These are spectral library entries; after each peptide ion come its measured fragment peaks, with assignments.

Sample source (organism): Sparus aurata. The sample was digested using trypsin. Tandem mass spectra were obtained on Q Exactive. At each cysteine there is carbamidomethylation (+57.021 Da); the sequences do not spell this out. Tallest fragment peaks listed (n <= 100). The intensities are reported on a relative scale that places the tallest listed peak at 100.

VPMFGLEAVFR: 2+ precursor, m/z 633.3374
88.040	10	?
101.071	24	?
102.055	44	Imm-E
104.053	40	Imm-M
110.071	50	?
115.086	9	?
120.081	96	Imm-F
129.102	58	?
130.065	18	?
130.086	22	?
132.080	10	?
136.075	100	?
143.118	19	?
144.065	23	?
147.112	36	?
153.102	33	?
155.081	8	?
157.097	7	?
157.133	11	?
158.092	7	y1-NH3
159.091	41	?
169.097	7	?
169.133	33	a2
171.112	16	?
172.060	27	?
173.092	8	?
173.128	48	?
175.118	45	y1
183.112	7	?
183.149	16	?
185.092	7	?
185.128	12	?
185.164	18	?
187.143	23	?
191.117	13	?
197.128	43	b2
199.180	7	?
200.138	8	?
201.105	55	?
201.122	23	?
211.143	10	?
213.086	8	?
213.159	14	?
215.138	18	?
217.081	10	?
218.149	11	?
219.112	10	?
227.174	7	?
228.134	8	?
229.100	42	?
229.117	10	?
235.143	33	?
242.149	8	?
243.133	9	?
245.076	21	?
249.159	9	?
251.120	10	?
256.164	14	?
260.196	7	?
263.138	15	?
265.117	9	?
267.116	8	?
277.153	7	?
302.112	7	?
306.144	12	?
307.142	10	?
310.158	8	b3-H2O
312.154	9	?
334.174	7	?
355.233	7	?
358.159	8	?
376.167	9	PMF internal
384.221	7	?
402.233	43	?
405.212	7	?
419.226	8	?
428.260	19	?
467.278	8	?
489.265	10	?
492.292	14	y4
531.287	8	?
532.310	7	?
583.803	29	y10(2+)
603.348	8	?
621.334	18	y5
639.258	7	?
681.357	11	?
685.398	9	?
734.417	10	y6
761.377	16	?
791.438	68	y7
794.442	7	?
818.396	43	?
862.482	7	?
886.517	6	?
931.465	10	?
938.506	91	y8
995.575	15	?
1069.546	51	y9
1166.598	11	y10
Match confidence: 99%

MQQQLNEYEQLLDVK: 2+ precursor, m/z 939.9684
129.102	89	y1-H2O
130.086	42	y1-NH3
136.075	51	Imm-Y
146.091	18	?
147.112	87	y1
149.074	47	?
155.080	14	?
157.096	15	?
159.075	14	?
167.080	15	?
171.112	20	?
173.127	19	?
175.118	39	?
183.148	26	?
185.091	24	?
186.086	15	?
187.143	41	?
189.085	14	?
197.127	18	?
198.086	17	?
201.122	30	?
211.143	20	?
212.102	18	?
213.085	18	?
215.138	57	?
216.096	16	?
226.117	16	?
226.153	21	?
227.101	15	?
229.117	15	?
231.096	18	?
239.112	18	?
240.096	54	?
242.148	30	?
243.079	18	b2-NH3
243.132	19	?
244.091	30	?
244.164	64	?
246.180	61	y2
257.123	52	?
258.106	15	?
260.105	96	b2
282.143	15	?
296.122	14	?
314.132	32	?
325.185	25	?
353.180	26	?
361.205	47	y3
368.155	27	?
370.206	16	QQL internal
371.136	14	b3-NH3
388.163	27	b3
405.190	15	?
413.201	24	?
431.211	15	?
474.290	33	y4
516.219	38	b4
533.290	100	?
587.374	25	y5
592.292	14	?
596.264	15	?
602.273	25	?
629.302	18	b5
632.359	15	?
644.312	18	?
645.317	23	?
658.812	25	?
715.353	27	?
730.345	21	?
732.349	21	?
785.824	15	?
801.409	26	y13-H2O(2+)
817.363	22	?
839.942	14	?
844.472	28	y7
873.399	16	?
890.342	16	?
918.413	18	?
920.427	15	?
1007.531	44	y8
1020.516	28	?
1032.428	15	?
1114.554	14	?
1133.503	24	?
1136.576	27	y9
1189.544	97	?
1246.584	24	?
1250.619	69	y10
1290.592	35	?
1298.641	16	?
1316.606	16	?
1318.680	19	?
1363.696	54	y11
1369.670	20	?
1437.661	19	?
1458.689	24	?
1474.727	18	y12-NH3
1491.758	32	y12
1566.697	22	?
1619.819	19	y13
Match confidence: 99%

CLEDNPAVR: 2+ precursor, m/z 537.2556
84.045	23	Imm-E-H2O
84.060	5	?
84.081	22	?
86.097	70	Imm-L/I
89.071	6	?
91.394	5	?
92.652	9	?
92.655	16	?
101.071	8	?
101.108	6	?
102.055	15	Imm-E
104.053	7	?
110.072	13	?
115.087	7	?
120.081	12	?
129.066	7	?
129.102	23	?
130.050	5	?
130.086	11	?
133.043	29	a1
136.076	12	?
137.100	5	?
147.077	5	?
147.112	19	?
155.118	15	?
161.038	6	?
166.086	15	?
169.133	5	?
171.113	5	?
171.149	37	?
173.128	5	?
173.148	5	?
175.119	21	y1
181.097	6	?
183.076	8	?
183.112	14	?
187.144	29	?
197.128	8	?
199.143	17	?
200.139	10	?
201.106	7	?
201.123	7	?
214.155	8	?
215.139	12	?
217.081	8	?
227.103	5	?
228.117	6	?
229.100	12	?
244.305	7	?
246.127	100	a2
272.172	12	?
274.121	9	b2
282.181	9	?
299.062	12	?
313.638	6	?
318.107	5	?
334.718	6	?
387.699	9	?
400.230	11	?
442.007	6	?
442.276	16	y4
445.192	6	?
499.295	9	?
501.904	5	?
514.272	9	?
556.318	30	y5
597.308	15	?
599.241	6	?
661.306	20	?
671.346	19	y6
726.321	6	?
774.391	10	?
785.811	8	?
800.389	34	y7
811.436	16	?
831.415	7	?
875.435	7	?
966.533	5	?
974.794	6	?
Match confidence: 99%